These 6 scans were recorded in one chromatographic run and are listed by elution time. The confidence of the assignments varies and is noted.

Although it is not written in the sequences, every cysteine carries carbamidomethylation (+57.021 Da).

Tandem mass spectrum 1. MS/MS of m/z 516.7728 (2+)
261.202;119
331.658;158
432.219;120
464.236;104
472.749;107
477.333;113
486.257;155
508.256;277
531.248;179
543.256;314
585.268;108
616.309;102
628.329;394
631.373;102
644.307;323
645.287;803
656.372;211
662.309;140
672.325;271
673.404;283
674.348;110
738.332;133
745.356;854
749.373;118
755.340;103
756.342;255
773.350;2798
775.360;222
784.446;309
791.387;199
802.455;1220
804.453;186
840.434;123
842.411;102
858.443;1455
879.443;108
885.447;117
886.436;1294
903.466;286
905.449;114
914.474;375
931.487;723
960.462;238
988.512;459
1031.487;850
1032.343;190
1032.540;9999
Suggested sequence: TEEREQIK
Confidence in the match: 95%
Runners-up: none close
Cleavages seen: 6 of 7; Residues whose order the peaks leave open: R4-E5
Peak annotations: precursor-NH3^2 508.256; internal-EREQ 543.256; b5 645.287; y5-NH3 656.372; y5 673.404; a6 745.356; b6-H2O 755.340; b6 773.350; y6-H2O 784.446; y6 802.455; a7 858.443; b7 886.436; y7-NH3 914.474; y7 931.487; precursor 1032.540

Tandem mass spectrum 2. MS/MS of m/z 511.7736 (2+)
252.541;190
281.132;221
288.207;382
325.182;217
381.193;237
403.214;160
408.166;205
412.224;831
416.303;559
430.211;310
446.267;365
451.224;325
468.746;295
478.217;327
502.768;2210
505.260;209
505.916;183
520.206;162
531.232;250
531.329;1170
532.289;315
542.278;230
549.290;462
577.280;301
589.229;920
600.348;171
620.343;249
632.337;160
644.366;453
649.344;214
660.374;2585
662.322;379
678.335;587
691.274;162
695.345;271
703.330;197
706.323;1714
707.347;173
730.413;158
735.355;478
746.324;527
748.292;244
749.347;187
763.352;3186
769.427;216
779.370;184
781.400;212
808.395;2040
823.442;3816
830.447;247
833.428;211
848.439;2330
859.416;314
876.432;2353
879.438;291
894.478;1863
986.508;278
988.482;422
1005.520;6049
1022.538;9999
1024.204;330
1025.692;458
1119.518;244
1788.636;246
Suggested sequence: QAYEDLRK
Confidence in the match: 95%
Runners-up: none close
Cleavages seen: 6 of 7; From protein: Structural maintenance of chromosomes protein 4 (Smc4, Q8CG47); Protein's organism: Mus musculus; Residues whose order the peaks leave open: L6-R7
Peak annotations: y6-H2O^2 403.214; y6^2 412.224; y3 416.303; precursor-H2O^2 502.768; y4 531.329; b5-H2O 589.229; y5 660.374; y6 823.442; a7 848.439; b7 876.432; y7 894.478; precursor 1022.538

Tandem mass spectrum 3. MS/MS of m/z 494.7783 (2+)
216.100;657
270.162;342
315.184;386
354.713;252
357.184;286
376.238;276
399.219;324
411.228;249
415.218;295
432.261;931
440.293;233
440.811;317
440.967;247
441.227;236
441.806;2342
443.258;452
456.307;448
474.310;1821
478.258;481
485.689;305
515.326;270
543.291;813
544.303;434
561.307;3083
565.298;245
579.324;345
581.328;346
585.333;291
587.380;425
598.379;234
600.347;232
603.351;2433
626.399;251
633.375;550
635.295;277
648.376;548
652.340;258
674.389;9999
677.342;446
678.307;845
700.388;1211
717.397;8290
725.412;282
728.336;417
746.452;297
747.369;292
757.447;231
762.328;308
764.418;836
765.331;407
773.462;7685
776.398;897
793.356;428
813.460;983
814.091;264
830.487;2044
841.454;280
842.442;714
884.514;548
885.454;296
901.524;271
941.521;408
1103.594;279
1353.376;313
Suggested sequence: SQVIEGISR
Confidence in the match: 85%
Runners-up: other (confidence 15%)
Cleavages seen: 5 of 8; From protein: Phosphofurin acidic cluster sorting protein 1 (Pacs1, Q8K212); Protein's organism: Mus musculus; Residues whose order the peaks leave open: G6-R9
Peak annotations: b2 216.100; b4-NH3 411.228; y4 432.261; y5-H2O 543.291; y5 561.307; y6 674.389; y7 773.462; y8 901.524
Likely co-fragmented peptide: SAINEVVTR (2+, m/z 494.78): y4 474.310; y5 603.351; y6 717.397; y7 830.487

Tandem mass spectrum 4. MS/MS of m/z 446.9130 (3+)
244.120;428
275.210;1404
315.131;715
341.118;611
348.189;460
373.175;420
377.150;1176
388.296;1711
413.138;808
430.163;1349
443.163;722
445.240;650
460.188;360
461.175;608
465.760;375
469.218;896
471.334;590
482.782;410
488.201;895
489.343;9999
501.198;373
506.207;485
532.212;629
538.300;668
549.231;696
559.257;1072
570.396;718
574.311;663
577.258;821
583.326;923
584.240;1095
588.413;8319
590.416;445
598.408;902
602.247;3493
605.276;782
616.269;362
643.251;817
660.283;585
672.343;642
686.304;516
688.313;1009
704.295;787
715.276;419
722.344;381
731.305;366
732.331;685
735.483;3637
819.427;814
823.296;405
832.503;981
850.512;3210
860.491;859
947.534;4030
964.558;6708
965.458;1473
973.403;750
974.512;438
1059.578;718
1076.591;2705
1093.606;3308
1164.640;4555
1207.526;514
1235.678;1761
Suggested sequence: unknown

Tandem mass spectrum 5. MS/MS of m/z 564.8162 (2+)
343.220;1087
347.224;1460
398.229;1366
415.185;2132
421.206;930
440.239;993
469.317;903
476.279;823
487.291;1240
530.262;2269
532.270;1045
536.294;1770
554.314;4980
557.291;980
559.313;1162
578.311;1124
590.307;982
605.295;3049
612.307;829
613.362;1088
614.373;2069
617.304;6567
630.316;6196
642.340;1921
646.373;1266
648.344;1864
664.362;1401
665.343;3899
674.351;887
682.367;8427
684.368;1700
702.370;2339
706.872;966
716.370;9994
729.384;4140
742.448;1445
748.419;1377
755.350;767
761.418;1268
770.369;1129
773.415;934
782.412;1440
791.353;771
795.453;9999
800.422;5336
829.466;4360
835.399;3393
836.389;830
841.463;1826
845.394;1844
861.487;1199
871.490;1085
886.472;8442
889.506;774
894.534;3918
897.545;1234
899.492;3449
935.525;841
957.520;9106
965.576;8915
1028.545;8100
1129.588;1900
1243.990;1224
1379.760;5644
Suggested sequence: not identified

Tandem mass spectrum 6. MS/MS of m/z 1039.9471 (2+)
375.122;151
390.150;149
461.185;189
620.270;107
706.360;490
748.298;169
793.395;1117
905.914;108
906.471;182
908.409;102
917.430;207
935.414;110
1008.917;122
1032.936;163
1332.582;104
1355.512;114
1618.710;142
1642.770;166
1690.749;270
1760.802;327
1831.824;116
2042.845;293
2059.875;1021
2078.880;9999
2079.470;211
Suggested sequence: none found

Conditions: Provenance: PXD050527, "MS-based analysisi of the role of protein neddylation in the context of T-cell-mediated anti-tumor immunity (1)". Sample organism: Mus musculus. Experimental condition: extract: SDS-PAGE lane, in-gel tryptic digest. The protease here was trypsin. Measured on timsTOF Pro.